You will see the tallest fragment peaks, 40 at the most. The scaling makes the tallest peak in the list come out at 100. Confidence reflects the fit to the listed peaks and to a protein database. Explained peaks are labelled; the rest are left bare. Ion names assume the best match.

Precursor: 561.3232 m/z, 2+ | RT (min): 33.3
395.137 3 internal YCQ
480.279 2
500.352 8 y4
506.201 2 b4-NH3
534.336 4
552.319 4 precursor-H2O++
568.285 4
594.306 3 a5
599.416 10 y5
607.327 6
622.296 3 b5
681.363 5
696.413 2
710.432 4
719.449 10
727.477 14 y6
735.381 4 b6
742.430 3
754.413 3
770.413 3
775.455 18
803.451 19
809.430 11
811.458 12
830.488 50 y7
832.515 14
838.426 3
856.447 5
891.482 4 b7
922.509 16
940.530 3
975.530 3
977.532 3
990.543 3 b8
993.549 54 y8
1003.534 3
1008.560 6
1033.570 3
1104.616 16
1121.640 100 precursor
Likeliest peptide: KYCQVIRVI [confident]
Formula: C51H88N14O12S
Monoisotopic mass: 1120.6427 Da
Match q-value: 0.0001
From protein: Large ribosomal subunit protein uL3 (RPL3, P39023)
Location: 155-163
Observed mass: 1120.632 Da
Stretches of unproven order: none

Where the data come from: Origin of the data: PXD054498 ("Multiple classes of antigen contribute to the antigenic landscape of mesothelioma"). Species sampled: Homo sapiens. The sample: material: pleural effusion cells; clinical group: epithelioid malignant pleural mesothelioma; extract: HLA class I peptides (W6/32 immunoprecipitation). Note that the peptides were measured with no protease digestion. Acquired on Bruker Daltonics timsTOF series.